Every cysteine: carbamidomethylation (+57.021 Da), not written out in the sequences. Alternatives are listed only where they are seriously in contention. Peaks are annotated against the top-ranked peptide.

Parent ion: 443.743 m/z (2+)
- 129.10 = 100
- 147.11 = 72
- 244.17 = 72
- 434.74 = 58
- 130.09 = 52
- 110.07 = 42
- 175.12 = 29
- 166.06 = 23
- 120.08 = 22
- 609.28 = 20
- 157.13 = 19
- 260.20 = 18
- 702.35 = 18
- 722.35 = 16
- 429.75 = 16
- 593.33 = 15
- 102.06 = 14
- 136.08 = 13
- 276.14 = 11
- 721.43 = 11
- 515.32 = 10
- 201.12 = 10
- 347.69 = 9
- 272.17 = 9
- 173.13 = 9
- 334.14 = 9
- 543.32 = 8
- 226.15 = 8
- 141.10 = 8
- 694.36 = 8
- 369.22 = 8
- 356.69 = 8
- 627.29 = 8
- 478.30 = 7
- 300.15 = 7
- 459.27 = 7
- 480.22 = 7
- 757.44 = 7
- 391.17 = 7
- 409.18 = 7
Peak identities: {"Imm-H": 110.07, "Imm-F": 120.08, "y1-H2O": 129.10, "y1-NH3": 130.09, "y1": 147.11, "b1": 166.06, "y2": 260.20, "b2-H2O": 276.14, "internal DAF": 334.14, "b3-H2O": 391.17, "b3": 409.18, "precursor-H2O²⁺": 434.74, "y4": 478.30, "b4": 480.22, "y5": 593.33, "b5-H2O": 609.28, "b5": 627.29, "y6": 721.43, "b6-H2O": 722.35}
Potential peptides:
1. [Formyl]-HKDAFLK (0.90)
Molecular formula: C41H63N11O11 | Calculated mass: 885.4709 Da | Explained intensity: 63% | Backbone bonds with an ion: 6 of 6 | Protein's organism: Mus musculus | Residues whose order the peaks leave open: none

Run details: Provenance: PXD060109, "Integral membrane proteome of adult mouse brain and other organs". Sample species: Mus musculus. The sample: genotype: wild type; material: skeletal muscle; extract: integral membrane fraction (carbonate-extracted); time: adult. The digestion used trypsin.